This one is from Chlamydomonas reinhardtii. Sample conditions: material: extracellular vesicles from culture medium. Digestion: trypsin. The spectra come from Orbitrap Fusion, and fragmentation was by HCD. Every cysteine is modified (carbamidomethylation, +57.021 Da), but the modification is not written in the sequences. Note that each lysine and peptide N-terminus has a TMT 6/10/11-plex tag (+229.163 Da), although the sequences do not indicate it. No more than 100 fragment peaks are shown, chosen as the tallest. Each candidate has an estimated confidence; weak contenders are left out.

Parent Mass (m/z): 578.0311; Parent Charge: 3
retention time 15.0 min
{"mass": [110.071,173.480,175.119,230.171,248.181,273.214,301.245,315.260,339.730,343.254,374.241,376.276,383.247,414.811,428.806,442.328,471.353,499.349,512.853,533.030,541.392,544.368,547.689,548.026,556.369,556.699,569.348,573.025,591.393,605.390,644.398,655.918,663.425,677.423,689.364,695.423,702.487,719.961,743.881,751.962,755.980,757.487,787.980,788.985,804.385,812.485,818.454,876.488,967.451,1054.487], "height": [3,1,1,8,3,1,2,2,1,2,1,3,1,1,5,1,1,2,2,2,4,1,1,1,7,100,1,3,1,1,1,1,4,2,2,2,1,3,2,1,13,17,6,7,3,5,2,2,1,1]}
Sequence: IGVKPAGGAM[Oxidation]K
Confidence: 65%
Also possible: anything else, probability 35%
Ion assignments:
376.276	y1 +K
876.488	y7
695.423	y10^2 +GVK
343.254	b1 +I
499.349	b3 +GV
428.806	b4^2 +K
512.853	b6^2 +PA
605.390	b9^2 +GGA
644.398	y5-CH4SO
812.485	y7-CH4SO
663.425	y10-CH4SO^2
315.260	a1
471.353	a3
556.699	precursor-CH4SO^3
230.171	tag ion